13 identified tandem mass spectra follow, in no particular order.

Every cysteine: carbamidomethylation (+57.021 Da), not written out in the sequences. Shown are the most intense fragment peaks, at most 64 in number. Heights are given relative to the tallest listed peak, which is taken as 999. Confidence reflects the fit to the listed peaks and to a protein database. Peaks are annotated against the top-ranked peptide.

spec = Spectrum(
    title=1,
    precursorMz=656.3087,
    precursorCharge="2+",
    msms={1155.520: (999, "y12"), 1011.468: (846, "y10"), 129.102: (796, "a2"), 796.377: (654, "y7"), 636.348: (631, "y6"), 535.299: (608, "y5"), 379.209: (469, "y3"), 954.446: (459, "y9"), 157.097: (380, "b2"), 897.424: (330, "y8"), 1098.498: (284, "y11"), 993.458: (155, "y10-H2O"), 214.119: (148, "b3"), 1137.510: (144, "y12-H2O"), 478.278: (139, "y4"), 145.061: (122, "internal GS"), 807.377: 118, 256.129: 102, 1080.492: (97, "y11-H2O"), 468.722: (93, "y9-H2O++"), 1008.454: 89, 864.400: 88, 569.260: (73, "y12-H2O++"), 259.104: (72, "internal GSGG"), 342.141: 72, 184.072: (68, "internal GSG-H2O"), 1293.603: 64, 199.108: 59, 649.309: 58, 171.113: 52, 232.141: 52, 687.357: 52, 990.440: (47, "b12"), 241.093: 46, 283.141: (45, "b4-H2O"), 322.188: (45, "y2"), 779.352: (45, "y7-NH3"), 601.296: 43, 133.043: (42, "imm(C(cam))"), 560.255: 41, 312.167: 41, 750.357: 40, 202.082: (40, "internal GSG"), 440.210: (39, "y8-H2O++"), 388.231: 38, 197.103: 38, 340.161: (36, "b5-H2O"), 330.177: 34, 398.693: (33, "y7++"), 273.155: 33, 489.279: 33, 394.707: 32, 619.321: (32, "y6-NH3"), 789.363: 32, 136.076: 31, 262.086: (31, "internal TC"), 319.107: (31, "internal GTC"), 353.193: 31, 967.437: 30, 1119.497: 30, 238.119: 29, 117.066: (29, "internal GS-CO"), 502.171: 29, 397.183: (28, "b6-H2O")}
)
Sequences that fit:
1) GVGSGGTCTGVGRF: 0.99
Formula: C53H86N18O19S
Backbone bonds with an ion: 11 of 13
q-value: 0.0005

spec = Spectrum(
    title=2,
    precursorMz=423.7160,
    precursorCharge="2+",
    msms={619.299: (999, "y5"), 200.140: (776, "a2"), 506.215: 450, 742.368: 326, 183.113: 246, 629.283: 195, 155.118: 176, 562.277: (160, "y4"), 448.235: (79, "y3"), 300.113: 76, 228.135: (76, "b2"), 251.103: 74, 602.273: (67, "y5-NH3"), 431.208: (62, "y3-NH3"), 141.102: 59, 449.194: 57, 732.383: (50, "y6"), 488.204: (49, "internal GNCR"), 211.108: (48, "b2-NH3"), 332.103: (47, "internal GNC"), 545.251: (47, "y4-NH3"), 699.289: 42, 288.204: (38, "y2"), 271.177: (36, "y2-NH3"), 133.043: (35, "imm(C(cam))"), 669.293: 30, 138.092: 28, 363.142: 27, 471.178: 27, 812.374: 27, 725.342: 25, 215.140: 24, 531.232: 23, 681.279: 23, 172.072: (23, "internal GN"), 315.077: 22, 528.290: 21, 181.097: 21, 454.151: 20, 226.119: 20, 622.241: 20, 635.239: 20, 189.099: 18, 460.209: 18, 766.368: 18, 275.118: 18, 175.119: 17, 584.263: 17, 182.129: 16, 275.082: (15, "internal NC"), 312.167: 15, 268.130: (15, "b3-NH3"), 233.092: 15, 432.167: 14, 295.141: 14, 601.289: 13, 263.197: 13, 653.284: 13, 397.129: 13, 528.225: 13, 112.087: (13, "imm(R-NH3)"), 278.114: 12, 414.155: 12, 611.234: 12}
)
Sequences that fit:
1) NLGNCRL: 0.99
Formula: C33H59N13O11S
Backbone bonds with an ion: 5 of 6
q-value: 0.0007

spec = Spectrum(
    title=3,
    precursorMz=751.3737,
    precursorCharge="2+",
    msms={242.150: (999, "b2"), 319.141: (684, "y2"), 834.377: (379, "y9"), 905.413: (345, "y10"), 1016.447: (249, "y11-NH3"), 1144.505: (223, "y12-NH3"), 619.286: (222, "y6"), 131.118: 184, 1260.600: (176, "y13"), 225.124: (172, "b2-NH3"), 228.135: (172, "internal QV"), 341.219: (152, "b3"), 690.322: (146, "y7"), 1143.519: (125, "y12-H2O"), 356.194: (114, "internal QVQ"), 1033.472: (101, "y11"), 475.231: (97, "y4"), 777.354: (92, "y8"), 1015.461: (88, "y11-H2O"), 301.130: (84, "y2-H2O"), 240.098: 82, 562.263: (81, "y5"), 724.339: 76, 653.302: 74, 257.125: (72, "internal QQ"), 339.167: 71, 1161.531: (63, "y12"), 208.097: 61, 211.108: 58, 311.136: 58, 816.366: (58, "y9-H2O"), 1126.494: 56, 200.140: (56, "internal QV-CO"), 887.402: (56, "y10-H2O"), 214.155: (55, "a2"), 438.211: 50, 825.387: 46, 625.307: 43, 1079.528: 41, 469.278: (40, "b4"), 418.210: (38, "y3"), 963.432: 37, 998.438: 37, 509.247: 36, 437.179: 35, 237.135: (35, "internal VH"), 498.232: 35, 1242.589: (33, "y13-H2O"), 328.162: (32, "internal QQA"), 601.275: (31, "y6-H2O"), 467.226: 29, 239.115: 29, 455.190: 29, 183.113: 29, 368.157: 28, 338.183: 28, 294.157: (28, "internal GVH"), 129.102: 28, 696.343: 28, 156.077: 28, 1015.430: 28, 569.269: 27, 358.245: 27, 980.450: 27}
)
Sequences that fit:
1) LQVQQAGSAGSGVHY: 0.99
Formula: C64H100N20O22
Backbone bonds with an ion: 12 of 14
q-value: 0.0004

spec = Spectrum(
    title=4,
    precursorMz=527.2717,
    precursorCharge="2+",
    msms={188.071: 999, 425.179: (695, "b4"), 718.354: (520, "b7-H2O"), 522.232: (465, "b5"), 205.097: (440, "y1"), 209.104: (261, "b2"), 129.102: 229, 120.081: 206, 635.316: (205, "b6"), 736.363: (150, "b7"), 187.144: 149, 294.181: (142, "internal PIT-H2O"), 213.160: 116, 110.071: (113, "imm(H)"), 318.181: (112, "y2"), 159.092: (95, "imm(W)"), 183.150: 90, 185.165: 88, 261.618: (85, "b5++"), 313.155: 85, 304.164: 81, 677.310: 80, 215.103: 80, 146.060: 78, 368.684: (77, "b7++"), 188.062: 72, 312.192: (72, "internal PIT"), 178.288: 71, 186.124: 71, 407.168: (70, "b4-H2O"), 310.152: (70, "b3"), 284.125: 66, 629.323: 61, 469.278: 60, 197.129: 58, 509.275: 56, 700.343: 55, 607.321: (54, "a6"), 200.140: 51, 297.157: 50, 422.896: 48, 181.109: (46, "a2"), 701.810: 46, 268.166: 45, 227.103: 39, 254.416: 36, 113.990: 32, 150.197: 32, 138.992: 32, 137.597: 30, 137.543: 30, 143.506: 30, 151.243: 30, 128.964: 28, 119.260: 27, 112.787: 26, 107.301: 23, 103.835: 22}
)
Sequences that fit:
1) HATDPITIW: 0.99
Formula: C49H72N12O14
Backbone bonds with an ion: 7 of 8
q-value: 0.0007

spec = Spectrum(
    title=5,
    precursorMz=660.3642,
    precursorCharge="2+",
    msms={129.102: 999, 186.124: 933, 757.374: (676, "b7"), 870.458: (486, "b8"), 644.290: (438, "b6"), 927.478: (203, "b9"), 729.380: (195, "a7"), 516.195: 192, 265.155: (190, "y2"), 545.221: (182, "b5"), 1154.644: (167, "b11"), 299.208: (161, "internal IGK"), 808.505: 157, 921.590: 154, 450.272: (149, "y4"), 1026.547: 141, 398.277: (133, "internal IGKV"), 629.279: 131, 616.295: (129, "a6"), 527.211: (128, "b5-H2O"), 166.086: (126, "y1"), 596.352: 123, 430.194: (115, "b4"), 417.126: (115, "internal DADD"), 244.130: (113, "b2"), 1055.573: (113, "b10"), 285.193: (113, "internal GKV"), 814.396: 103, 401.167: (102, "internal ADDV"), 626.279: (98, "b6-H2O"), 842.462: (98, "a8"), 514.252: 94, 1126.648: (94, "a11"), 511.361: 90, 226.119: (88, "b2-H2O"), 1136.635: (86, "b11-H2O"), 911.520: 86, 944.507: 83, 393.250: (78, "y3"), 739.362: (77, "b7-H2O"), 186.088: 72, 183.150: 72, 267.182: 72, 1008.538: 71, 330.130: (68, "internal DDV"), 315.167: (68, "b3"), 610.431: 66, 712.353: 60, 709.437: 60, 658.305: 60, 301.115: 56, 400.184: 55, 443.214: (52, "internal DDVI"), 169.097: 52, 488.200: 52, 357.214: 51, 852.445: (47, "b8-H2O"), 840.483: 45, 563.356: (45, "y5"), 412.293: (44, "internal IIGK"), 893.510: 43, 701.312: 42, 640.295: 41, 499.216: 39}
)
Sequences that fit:
1) KDADDVIIGKVF: 0.99
Formula: C60H98N14O19
Backbone bonds with an ion: 10 of 11
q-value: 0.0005

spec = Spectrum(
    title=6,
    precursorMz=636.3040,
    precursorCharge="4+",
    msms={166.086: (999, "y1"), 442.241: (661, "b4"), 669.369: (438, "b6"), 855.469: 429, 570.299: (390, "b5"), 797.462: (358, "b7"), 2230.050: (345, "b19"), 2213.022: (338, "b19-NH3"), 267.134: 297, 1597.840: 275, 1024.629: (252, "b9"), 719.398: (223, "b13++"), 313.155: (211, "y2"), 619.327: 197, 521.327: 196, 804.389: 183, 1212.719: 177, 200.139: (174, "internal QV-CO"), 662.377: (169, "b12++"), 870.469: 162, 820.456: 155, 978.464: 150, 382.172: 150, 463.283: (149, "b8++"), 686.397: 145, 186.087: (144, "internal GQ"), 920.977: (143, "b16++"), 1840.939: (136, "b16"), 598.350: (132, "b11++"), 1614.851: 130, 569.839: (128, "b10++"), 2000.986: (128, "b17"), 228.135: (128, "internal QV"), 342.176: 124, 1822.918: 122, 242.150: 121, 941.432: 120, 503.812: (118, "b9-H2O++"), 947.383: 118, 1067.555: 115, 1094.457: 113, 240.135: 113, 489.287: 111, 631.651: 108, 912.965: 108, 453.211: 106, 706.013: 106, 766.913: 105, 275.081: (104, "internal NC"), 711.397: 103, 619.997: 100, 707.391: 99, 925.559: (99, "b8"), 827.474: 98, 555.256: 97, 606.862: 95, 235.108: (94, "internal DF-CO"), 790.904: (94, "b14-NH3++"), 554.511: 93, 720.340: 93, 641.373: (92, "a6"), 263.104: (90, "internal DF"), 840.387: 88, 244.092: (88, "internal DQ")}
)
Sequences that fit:
1) RIGDQVKKVNGQNCKDCNDFF: 0.99
Formula: C106H168N34O35S2
Backbone bonds with an ion: 14 of 20
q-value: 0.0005

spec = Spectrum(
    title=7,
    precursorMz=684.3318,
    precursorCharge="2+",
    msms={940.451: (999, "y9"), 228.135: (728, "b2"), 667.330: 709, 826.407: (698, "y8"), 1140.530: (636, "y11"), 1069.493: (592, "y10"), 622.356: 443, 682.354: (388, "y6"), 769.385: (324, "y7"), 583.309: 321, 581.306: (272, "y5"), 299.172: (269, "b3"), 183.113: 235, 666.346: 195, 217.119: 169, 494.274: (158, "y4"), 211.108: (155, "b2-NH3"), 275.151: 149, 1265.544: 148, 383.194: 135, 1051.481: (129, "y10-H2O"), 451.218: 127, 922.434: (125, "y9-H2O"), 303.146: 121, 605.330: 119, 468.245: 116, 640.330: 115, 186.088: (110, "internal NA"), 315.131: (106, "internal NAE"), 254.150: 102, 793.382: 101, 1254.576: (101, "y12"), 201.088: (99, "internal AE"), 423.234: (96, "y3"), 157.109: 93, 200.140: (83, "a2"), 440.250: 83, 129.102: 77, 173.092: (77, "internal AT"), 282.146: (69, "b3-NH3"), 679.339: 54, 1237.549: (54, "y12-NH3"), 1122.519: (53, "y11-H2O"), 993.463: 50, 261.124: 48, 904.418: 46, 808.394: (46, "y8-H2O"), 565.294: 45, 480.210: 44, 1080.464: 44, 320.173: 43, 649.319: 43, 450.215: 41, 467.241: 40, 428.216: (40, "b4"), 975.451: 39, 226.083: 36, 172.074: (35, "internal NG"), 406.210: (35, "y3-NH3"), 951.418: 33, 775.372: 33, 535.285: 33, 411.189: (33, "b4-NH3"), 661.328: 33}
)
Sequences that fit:
1) LNAENGSTSATRF: 0.99
Formula: C56H90N18O22
Backbone bonds with an ion: 10 of 12
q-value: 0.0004

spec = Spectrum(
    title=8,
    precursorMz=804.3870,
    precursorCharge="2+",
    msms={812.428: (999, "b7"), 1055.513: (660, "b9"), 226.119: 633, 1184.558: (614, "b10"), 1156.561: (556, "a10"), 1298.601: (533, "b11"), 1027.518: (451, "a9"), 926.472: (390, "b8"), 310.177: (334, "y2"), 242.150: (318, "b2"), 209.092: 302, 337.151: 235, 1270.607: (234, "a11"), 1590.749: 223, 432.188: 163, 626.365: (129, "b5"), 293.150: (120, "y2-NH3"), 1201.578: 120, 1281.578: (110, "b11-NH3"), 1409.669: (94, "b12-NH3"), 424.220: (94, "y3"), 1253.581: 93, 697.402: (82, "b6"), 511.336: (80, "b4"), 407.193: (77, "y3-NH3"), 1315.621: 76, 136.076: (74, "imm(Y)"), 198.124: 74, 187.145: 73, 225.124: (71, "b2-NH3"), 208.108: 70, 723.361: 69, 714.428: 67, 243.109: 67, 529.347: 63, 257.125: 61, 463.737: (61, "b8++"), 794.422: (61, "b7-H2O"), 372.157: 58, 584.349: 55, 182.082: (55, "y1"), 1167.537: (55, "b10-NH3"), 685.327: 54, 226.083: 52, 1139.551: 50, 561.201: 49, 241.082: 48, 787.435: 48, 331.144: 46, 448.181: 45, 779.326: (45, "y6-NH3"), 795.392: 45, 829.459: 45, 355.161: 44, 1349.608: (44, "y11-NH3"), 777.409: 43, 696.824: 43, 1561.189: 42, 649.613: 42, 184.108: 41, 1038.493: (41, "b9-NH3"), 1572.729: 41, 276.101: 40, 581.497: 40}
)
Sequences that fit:
1) LQLRDADNEENKY: 0.99
Formula: C67H106N20O26
Backbone bonds with an ion: 10 of 12
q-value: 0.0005

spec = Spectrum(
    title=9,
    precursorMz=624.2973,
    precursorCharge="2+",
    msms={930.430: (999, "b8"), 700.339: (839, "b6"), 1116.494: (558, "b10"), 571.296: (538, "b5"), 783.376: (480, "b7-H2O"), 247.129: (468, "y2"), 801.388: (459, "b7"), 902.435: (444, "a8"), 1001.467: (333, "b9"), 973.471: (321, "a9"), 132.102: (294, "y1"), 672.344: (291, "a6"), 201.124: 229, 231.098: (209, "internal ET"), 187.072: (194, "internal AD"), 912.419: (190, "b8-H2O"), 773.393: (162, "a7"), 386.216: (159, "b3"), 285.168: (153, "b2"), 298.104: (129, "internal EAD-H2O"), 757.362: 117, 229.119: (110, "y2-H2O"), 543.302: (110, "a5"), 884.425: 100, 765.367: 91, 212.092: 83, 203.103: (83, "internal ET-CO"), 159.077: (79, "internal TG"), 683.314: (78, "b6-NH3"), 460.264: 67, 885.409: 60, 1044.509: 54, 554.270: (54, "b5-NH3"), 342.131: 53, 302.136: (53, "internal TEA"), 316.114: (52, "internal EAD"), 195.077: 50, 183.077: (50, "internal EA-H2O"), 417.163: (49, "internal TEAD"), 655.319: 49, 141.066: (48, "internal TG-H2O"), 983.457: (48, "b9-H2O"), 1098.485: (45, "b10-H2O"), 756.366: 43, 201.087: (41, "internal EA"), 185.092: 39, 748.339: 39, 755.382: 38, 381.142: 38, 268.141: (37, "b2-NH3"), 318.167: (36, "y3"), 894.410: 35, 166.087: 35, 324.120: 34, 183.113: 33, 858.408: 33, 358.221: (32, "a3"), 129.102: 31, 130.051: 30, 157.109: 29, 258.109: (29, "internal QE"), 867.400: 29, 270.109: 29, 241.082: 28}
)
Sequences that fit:
1) RQTGQETEADL: 0.99
Formula: C49H82N16O22
Backbone bonds with an ion: 8 of 10
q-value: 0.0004

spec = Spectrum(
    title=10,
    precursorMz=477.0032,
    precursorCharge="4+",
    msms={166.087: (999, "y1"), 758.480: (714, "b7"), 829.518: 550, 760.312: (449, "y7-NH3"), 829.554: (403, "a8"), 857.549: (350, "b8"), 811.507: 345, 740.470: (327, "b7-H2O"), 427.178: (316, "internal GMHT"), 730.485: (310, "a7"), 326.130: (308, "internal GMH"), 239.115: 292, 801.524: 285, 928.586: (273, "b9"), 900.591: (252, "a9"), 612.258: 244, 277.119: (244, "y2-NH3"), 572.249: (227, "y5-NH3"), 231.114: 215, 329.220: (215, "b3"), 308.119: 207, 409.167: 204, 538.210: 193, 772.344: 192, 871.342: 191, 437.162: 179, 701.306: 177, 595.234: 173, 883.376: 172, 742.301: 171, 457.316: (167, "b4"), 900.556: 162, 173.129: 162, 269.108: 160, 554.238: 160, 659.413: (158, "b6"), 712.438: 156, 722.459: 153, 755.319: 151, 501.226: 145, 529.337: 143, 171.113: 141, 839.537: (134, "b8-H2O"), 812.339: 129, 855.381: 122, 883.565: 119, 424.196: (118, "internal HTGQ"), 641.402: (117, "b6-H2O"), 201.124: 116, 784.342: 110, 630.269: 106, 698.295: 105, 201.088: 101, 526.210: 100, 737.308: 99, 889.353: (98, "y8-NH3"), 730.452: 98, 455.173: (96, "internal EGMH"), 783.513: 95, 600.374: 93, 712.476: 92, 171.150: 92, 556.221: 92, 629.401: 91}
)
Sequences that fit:
1) KTVKTTVVAAEGMHTGQF: 0.90
Formula: C83H137N23O26S
Backbone bonds with an ion: 7 of 17
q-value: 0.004

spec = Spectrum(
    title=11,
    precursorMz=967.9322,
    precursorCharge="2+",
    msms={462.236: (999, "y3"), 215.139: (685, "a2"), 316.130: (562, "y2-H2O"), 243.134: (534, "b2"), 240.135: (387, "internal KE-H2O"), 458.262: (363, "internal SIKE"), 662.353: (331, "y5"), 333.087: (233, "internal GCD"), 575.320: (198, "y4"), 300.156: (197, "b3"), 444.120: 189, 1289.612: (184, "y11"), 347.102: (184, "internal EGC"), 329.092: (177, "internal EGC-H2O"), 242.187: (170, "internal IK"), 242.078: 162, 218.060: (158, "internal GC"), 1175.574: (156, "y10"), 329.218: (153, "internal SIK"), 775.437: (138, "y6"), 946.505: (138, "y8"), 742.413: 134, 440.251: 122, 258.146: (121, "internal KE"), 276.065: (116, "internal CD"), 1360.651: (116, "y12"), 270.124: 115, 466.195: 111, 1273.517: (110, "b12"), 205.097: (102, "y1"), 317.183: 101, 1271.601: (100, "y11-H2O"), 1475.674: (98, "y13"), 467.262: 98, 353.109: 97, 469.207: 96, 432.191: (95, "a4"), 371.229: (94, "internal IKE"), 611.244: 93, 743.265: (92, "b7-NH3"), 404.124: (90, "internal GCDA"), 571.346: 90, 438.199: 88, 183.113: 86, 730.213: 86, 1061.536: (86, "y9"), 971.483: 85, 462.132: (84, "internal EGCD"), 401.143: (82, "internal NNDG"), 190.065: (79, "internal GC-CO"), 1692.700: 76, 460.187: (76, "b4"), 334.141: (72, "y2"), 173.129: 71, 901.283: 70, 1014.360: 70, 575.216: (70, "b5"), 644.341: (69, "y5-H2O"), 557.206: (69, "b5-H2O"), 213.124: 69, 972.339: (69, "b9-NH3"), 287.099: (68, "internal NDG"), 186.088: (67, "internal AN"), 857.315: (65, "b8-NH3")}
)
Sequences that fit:
1) LEGCDANNDGNISIKEW: 0.99
Formula: C80H123N23O31S
Backbone bonds with an ion: 14 of 16
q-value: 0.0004

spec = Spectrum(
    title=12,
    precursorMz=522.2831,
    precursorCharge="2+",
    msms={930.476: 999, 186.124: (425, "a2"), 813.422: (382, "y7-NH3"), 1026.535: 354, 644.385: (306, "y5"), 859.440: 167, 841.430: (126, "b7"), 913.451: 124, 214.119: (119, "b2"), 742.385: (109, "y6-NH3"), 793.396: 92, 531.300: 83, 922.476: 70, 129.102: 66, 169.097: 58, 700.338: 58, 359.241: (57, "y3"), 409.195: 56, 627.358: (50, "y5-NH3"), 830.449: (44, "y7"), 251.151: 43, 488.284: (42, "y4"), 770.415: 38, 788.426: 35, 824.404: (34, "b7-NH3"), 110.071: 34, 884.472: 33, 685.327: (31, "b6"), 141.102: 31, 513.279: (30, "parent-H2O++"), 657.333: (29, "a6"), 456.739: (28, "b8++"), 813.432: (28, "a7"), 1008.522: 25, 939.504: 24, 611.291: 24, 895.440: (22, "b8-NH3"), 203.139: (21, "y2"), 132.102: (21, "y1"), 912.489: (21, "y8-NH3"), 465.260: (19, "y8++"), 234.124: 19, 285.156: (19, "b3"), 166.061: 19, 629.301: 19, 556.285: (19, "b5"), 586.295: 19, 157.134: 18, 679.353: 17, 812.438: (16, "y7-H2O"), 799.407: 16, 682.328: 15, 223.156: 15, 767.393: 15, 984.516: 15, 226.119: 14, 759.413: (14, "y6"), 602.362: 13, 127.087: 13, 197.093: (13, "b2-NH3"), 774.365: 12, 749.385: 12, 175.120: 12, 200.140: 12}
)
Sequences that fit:
1) NVADRERAL: 0.99
Formula: C42H74N16O15
Backbone bonds with an ion: 8 of 8
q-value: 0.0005

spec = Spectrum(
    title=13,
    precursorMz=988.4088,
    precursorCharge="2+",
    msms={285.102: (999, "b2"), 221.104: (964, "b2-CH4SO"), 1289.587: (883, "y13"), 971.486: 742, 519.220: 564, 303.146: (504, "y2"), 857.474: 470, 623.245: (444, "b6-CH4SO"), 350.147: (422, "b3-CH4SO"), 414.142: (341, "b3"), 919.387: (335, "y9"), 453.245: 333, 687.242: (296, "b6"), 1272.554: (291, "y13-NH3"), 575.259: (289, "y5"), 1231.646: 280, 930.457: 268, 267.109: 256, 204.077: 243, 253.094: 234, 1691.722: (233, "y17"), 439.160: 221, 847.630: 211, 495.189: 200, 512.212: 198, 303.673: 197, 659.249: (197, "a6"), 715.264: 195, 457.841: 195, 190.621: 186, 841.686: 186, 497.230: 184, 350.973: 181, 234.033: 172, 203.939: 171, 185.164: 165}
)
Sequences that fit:
1) M(ox)HESGEPTTATGDASANHF: 0.90
Formula: C80H118N24O33S
Backbone bonds with an ion: 6 of 18
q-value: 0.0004

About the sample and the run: Taxonomy: Caenorhabditis elegans. Digest: chymotrypsin.